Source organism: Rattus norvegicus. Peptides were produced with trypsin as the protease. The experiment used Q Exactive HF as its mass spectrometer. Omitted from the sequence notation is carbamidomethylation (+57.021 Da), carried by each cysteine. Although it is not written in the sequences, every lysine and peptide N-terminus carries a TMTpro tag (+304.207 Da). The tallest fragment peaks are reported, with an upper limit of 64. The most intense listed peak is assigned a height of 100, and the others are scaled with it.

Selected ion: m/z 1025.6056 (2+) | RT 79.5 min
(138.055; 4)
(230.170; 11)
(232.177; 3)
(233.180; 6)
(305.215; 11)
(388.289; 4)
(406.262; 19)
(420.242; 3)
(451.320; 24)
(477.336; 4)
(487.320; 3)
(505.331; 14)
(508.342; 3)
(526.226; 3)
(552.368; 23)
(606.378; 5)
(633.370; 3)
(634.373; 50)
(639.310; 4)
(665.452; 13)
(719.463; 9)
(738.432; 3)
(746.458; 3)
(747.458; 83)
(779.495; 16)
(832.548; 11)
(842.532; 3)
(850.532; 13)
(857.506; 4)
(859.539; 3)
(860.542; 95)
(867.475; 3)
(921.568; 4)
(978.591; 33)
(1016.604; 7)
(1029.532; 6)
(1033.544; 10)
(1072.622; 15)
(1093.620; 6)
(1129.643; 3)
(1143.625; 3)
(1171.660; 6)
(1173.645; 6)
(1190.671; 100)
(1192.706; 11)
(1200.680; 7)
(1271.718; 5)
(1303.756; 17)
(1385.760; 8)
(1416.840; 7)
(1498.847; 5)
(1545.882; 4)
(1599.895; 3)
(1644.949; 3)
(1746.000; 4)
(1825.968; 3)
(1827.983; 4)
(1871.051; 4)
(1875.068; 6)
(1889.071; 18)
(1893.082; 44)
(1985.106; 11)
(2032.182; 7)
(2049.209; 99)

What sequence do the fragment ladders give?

The precursor ion (m/z 1025.6056, charge 2+) has a neutral mass of 2049.197 Da.

y series read C-terminus first; origin at water plus a proton (19.018):
y1 451.320: +432.302 = K(+304.21)
y2 552.368: +101.048 = T
y3 665.452: +113.084 = L/I
y4 779.495: +114.043 = N
y5 850.532: +71.037 = A
y6 921.568: +71.036 = A
y7 978.591: +57.023 = G
y8 1093.620: +115.029 = D
y9 1190.671: +97.051 = P
y10 1303.756: +113.085 = L/I
y11 1416.840: +113.084 = L/I
y12 1545.882: +129.042 = E
y13 1644.949: +99.067 = V
Subtracting the last y ion from MH+: 405.25 = T with the terminal +304.21

Reading from the N-terminal end, the b series starts at a proton (1.007):
b1 406.262: +405.255 = T with the terminal +304.21
b2 505.331: +99.069 = V
b3 634.373: +129.042 = E
b4 747.458: +113.085 = L/I
b5 860.542: +113.084 = L/I
b7 1072.622: +212.080 = a gap (could be D + P, in either order)
b8 1129.643: +57.021 = G
b9 1200.680: +71.037 = A
b10 1271.718: +71.038 = A
b11 1385.760: +114.042 = N
b12 1498.847: +113.087 = L/I
b13 1599.895: +101.048 = T
From the final b ion to the full peptide (MH+, water subtracted): 432.30 = K(+304.21)

Calculated mass 2049.197 Da; matched peptide TVELLPDGAANLTK. The ladders do not distinguish L from I.

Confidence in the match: 99%
Labelled peaks:
451.320,y1 +K
552.368,y2 +T
665.452,y3 +L
779.495,y4 +N
850.532,y5 +A
921.568,y6 +A
978.591,y7 +G
1093.620,y8 +D
1190.671,y9 +P
1303.756,y10 +L
1416.840,y11 +L
1545.882,y12 +E
1644.949,y13 +V
406.262,b1 +T
505.331,b2 +V
634.373,b3 +E
747.458,b4 +L
860.542,b5 +L
1072.622,b7 +PD
1129.643,b8 +G
1200.680,b9 +A
1271.718,b10 +A
1385.760,b11 +N
1498.847,b12 +L
1599.895,b13 +T
1173.645,y9-NH3
487.320,b2-H2O
842.532,b5-H2O
477.336,a2
606.378,a3
719.463,a4
832.548,a5
1016.604,parent-H2O²⁺
526.226,internal-PDGAAN
305.215,cleaved tag